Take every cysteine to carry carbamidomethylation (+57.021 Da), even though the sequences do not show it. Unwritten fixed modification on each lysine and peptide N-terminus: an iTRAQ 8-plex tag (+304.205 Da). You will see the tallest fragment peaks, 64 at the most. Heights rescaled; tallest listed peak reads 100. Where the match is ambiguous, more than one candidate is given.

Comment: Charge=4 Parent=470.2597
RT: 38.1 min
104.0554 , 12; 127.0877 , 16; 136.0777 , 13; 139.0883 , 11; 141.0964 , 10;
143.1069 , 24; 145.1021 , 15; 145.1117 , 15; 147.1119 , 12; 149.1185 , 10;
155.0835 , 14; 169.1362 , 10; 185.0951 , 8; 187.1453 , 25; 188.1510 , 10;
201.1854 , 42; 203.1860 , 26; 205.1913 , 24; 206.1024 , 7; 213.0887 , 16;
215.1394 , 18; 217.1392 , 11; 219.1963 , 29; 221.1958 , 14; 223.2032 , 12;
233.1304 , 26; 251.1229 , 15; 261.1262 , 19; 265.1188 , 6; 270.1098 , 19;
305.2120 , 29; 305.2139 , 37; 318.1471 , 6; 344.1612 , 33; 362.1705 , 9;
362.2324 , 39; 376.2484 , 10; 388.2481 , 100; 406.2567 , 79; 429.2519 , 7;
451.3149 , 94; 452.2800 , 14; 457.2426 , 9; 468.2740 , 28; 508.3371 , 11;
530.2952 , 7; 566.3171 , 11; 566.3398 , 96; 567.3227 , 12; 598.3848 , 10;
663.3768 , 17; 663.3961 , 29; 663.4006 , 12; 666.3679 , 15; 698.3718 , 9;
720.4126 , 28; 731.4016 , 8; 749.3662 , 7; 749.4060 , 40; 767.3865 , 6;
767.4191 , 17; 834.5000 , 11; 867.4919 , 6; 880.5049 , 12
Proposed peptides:
- TPYTIMFGPDK - very high
Formula: C73[13C]14H136N18[15N]2O23S | Precursor mass error: -6.5 ppm | Share of listed intensity explained: 35% | Protein: Calnexin (CANX, A0ABI7ZKC6) | Residues: 184-194 | Measured neutral mass: 1877.010 Da | Residues the ladder does not order: P2-Y3
Fragment annotation:
136.0777	immonium Y
305.2120	tag ion
362.1705	PYT internal
406.2567	b1
451.3149	y1
566.3398	y2
663.3961	y3
666.3679	b3
720.4126	y4
749.4060	b4-H2O
767.4191	b4
867.4919	y5
880.5049	b5

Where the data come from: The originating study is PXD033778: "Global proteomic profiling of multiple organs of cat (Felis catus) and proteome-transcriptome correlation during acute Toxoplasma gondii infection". Taxonomy: Felis catus. Conditions of this sample: time: 7 days post-infection. The proteins were cleaved with trypsin. Data acquired on TripleTOF 5600.